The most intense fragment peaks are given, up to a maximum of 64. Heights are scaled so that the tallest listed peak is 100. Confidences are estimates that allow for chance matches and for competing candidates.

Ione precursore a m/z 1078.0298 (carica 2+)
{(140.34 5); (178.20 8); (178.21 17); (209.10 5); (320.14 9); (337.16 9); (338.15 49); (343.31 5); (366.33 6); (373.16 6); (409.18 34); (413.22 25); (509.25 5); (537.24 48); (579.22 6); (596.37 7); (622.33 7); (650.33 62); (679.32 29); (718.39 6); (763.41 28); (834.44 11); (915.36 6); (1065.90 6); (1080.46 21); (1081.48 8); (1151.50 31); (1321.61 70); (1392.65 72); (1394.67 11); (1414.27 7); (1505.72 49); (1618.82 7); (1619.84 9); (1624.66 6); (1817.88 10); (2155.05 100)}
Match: AEHAQLLAGLAANTDHEHEK (almost certain)
PTMs: none; Chemical formula: C91H143N29O32; Precursor error: -0.2 ppm; Share of listed intensity explained: 86%; Cleavages seen: 10 of 19; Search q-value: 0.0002; Protein: Kinesin light chain (LOC113503845, A0A7E5WLX2); Location: 43-62; Precursor neutral mass: 2154.045 Da
Fragment matches: 209.10: HA internal, 320.14: b3-H2O, 337.16: HAQ internal, 338.15: b3, 409.18: b4, 413.22: y3, 509.25: a5, 537.24: b5, 622.33: b13-NH3++, 650.33: b6, 679.32: y5, 763.41: b7, 834.44: b8, 1080.46: y9, 1151.50: y10, 1321.61: y12, 1392.65: y13, 1505.72: y14, 1618.82: y15, 1619.84: y15 isotope, 1817.88: y17, 2155.05: precursor

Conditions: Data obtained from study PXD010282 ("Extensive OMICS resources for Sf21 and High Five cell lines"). Organisms in this study: Spodoptera frugiperda and Trichoplusia ni. Experimental condition: strain: High Five; material: cells; extract: tryptic peptides, high pH reversed-phase prefractionated; method: MaxQuant Andromeda peak list, HCD FTMS. The digestion used trypsin. Peaks come from MaxQuant's processed lists, in which most multiply charged fragments are given as 1+.